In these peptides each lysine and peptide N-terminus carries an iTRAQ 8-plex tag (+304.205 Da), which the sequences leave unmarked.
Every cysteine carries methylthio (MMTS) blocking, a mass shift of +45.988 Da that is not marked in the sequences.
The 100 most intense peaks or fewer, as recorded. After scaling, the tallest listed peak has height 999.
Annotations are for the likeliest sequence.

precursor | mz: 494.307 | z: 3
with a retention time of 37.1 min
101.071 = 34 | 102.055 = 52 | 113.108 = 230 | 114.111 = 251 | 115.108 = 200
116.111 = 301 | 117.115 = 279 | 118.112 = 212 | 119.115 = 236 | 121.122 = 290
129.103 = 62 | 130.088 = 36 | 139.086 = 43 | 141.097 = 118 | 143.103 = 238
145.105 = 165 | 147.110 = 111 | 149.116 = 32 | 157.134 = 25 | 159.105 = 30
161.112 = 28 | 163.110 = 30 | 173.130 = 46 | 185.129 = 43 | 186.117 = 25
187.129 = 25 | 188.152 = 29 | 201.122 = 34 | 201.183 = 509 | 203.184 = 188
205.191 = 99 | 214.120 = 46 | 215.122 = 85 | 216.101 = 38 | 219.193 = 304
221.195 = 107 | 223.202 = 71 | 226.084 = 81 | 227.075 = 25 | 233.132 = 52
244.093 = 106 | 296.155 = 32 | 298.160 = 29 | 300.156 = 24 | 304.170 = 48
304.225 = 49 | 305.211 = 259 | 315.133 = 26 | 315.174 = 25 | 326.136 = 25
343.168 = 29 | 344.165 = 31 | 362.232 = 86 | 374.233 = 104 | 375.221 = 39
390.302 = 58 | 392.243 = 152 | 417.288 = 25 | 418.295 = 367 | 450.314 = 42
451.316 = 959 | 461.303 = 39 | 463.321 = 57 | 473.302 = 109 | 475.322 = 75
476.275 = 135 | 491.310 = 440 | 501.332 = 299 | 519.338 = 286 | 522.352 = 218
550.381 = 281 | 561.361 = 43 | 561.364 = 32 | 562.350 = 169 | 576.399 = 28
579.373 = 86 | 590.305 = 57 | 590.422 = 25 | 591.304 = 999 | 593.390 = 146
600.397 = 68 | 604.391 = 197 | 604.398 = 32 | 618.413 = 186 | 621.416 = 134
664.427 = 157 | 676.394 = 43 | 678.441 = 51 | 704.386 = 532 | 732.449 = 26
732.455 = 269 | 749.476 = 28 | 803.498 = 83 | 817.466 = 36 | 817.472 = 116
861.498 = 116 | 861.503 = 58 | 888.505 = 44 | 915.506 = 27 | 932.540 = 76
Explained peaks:
451.316: y1
522.352: y2
593.390: y3
664.427: y4
362.232: b1
476.275: b2
591.304: b3
704.386: b4
817.472: b5
888.505: b6
676.394: a4
305.211: whole tag
113.108: tag reporter
114.111: tag reporter
115.108: tag reporter
116.111: tag reporter
117.115: tag reporter
118.112: tag reporter
119.115: tag reporter
121.122: tag reporter
Matches:
- GNDIIAAAK: 90%
Calculated monoisotopic mass: 1479.8871 Da | Share of listed intensity explained: 43% | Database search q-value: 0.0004 | From protein: Vinculin (VCL, P18206) | Protein's organism: Homo sapiens | Precursor neutral mass: 1479.899 Da | Stretches of unproven order: none

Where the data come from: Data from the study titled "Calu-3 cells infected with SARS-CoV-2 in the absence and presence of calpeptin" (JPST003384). Origin (species): Homo sapiens. The peptides come from proteins digested with trypsin. The instrument was TripleTOF 5600.